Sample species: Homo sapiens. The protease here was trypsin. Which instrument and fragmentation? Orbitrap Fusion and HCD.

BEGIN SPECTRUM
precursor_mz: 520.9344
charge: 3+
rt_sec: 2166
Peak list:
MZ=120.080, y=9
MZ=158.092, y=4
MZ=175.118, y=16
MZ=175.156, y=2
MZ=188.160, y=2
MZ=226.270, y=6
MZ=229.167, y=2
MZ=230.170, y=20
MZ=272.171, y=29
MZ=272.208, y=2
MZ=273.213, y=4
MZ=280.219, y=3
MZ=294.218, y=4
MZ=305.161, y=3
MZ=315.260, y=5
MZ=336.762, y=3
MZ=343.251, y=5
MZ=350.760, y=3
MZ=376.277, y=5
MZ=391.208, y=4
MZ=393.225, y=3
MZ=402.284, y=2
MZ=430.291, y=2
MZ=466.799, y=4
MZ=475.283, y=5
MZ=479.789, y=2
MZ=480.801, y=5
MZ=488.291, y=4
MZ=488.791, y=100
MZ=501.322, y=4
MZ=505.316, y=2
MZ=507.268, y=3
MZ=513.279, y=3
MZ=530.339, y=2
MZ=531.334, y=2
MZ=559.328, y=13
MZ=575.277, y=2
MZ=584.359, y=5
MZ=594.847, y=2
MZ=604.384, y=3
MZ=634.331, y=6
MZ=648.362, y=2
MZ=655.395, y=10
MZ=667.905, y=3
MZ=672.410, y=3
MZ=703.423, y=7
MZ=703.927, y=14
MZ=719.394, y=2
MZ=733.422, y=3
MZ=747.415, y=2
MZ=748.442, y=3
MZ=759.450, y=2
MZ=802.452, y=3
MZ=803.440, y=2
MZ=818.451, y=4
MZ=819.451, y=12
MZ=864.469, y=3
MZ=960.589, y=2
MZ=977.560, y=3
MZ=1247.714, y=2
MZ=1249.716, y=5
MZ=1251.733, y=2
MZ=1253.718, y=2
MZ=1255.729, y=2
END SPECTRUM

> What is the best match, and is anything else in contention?
[+229.1629]-ISELSGC[+57.0215]TPDPR - 99%

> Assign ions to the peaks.
175.118 -> y1 | 272.171 -> y2 | 343.251 -> b1 | 559.328 -> b3 | 672.410 -> b4 | 759.450 -> b5 | 158.092 -> y1-NH3 | 315.260 -> a1 | 531.334 -> a3 | 230.170 -> cleaved tag